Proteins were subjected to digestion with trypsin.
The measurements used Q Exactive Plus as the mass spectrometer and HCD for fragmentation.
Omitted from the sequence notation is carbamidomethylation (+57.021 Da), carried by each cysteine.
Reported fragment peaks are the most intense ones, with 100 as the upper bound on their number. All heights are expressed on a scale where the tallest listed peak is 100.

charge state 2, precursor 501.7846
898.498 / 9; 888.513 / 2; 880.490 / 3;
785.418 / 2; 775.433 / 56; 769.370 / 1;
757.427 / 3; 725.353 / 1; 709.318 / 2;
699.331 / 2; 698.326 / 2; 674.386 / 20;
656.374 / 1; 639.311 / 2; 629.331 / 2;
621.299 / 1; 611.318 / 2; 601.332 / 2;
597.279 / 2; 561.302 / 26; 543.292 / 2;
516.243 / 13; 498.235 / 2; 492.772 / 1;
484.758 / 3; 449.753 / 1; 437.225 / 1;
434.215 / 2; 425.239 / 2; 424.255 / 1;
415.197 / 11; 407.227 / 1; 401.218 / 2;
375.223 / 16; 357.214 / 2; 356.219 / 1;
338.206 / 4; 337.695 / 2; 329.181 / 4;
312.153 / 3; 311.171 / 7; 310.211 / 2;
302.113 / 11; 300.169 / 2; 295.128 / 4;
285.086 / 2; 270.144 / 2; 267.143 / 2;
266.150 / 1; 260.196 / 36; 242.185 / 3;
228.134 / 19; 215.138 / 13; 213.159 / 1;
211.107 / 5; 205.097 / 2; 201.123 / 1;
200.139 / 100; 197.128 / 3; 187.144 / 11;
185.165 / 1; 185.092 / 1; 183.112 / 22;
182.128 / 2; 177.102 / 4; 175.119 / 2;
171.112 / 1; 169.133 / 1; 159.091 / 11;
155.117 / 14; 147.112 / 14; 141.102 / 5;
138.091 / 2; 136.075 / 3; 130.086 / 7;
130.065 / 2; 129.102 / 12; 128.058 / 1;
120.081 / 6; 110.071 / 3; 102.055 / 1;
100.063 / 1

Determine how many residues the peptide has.
8 residues long.

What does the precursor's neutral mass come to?
Neutral mass: 1001.555 Da; formula: (m/z − 1.00728) × 2.

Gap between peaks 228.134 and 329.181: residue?
The gap amounts to 101.047; the matching residue is threonine (T) at residue mass 101.048.

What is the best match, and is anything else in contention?
NLTLWDLK
Estimated probability: 99%

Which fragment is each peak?
y1-H2O 129.102
y1-NH3 130.086
y1 147.112
immonium W 159.091
int. LT-CO 187.144
int. LT-H2O 197.128
a2 200.139
b2-NH3 211.107
int. LT 215.138
b2 228.134
y2-H2O 242.185
y2 260.196
int. LW 300.169
int. WD 302.113
b3-H2O 311.171
b3-NH3 312.153
b3 329.181
y5++ 337.695
y3-H2O 357.214
y3 375.223
int. TLW 401.218
int. LWD 415.197
b4-H2O 424.255
b4-NH3 425.239
int. TLWD 516.243
y4-H2O 543.292
y4 561.302
b5-NH3 611.318
y5-H2O 656.374
y5 674.386
b6-H2O 725.353
y6-H2O 757.427
y6 775.433
y7 888.513

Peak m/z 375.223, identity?
The ion at m/z 375.223 is y3, corresponding to the last 3 residues (DLK), charge 1+.

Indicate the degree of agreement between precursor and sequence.
Calc. m/z 501.7846, error +0.1 ppm.

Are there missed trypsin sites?
No site was missed.